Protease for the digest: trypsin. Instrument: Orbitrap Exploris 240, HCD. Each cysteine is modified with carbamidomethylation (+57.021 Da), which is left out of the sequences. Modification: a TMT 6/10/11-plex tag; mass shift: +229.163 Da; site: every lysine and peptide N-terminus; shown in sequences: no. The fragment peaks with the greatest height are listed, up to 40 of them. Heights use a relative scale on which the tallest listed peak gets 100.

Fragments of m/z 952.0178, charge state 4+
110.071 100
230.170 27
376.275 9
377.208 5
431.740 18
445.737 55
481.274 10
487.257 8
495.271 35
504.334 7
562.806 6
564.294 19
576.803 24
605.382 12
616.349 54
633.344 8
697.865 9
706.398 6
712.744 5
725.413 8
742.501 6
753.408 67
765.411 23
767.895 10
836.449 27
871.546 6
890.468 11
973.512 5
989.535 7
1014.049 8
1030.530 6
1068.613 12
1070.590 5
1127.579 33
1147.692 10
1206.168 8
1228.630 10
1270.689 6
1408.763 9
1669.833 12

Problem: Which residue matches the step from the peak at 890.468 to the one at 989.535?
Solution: The observed gap, 99.067, agrees with the residue mass of valine (V), 99.068.

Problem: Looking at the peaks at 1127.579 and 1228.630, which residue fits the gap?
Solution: That is a gap of 101.051, so it matches threonine (T) (residue mass 101.048).

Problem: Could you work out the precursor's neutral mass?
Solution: Applying (m/z − 1.00728) × 4 yields 3804.042 Da.

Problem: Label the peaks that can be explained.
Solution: H immonium 110.071, b5 753.408, b6++ 445.737, b4 616.349, b7++ 495.271, y8 1127.579, cleaved tag 230.170, y5 836.449, b8++ 576.803, y4 765.411, y8++ 564.294, b15++ 1068.613, y13 1669.833, y3 605.382, b6 890.468, y9 1228.630, b12-H2O++ 767.895, y1 376.275, y21++ 1408.763, b10++ 697.865, b9++ 633.344, y6++ 487.257, y18++ 1206.168, a5 725.413, y14++ 1014.049, y2 504.334, b7 989.535, y19++ 1270.689, y7 1030.530, y6 973.512, b15+++ 712.744, b5++ 377.208, y15++ 1070.590

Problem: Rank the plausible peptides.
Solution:
1) ALSDHHVYLEGTLLKPNMVTPGHACTQK, firm

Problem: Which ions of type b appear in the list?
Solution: b4, b5, b6, b7, b8, b9, b10 and b15.

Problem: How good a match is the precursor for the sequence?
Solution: Computed m/z 952.0179, giving -0.1 ppm error.